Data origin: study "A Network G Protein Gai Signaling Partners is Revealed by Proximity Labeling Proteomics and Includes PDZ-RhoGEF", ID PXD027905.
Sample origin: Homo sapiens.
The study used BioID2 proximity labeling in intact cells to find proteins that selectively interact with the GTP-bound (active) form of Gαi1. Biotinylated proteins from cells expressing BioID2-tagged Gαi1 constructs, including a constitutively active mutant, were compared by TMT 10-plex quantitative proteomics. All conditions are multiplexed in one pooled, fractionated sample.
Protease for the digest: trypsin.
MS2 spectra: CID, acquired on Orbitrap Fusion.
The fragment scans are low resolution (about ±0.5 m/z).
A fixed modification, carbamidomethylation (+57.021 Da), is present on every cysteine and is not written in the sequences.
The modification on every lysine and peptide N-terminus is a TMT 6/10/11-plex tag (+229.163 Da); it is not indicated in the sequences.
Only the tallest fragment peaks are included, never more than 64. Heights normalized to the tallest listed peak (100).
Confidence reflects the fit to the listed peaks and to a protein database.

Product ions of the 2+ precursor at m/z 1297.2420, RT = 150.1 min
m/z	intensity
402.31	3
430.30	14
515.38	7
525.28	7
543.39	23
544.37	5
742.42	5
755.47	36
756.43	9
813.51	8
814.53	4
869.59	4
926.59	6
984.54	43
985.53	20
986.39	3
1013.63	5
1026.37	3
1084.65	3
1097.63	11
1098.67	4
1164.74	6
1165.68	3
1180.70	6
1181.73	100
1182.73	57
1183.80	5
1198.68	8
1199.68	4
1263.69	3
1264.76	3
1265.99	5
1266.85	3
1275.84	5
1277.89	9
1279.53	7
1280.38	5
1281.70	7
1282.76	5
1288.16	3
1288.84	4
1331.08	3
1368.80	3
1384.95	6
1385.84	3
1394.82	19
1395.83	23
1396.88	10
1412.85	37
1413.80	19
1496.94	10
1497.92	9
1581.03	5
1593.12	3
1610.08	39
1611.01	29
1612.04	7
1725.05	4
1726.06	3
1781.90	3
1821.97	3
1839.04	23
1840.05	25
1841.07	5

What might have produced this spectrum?
LSLPDNDLTTLPASIANLINLR (0.99)

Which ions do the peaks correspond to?
430.30 is b2, 525.28 is b3-18, 543.39 is b3, 544.37 is b3 isotope, 742.42 is y6, 755.47 is b5, 756.43 is b5 isotope, 813.51 is y7, 814.53 is y7 isotope, 869.59 is b6, 926.59 is y8, 984.54 is b7, 985.53 is b7 isotope, 1013.63 is y9, 1084.65 is y10, 1097.63 is b8, 1098.67 is b8 isotope, 1164.74 is y11-17, 1165.68 is y11-17 isotope, 1180.70 is b9-18, 1181.73 is y11, 1182.73 is y11 isotope, 1198.68 is b9, 1199.68 is b9 isotope, 1281.70 is b10-18, 1394.82 is b11-18, 1395.83 is y13, 1396.88 is y13 isotope, 1412.85 is b11, 1413.80 is b11 isotope, 1496.94 is y14, 1497.92 is y14 isotope, 1581.03 is b13, 1610.08 is y15, 1611.01 is y15 isotope, 1725.05 is y16, 1726.06 is y16 isotope, 1821.97 is y17-17, 1839.04 is y17, 1840.05 is y17 isotope

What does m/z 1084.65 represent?
For m/z 1084.65, the assignment is y10: the last 10 residues (ASIANLINLR), charge 1+.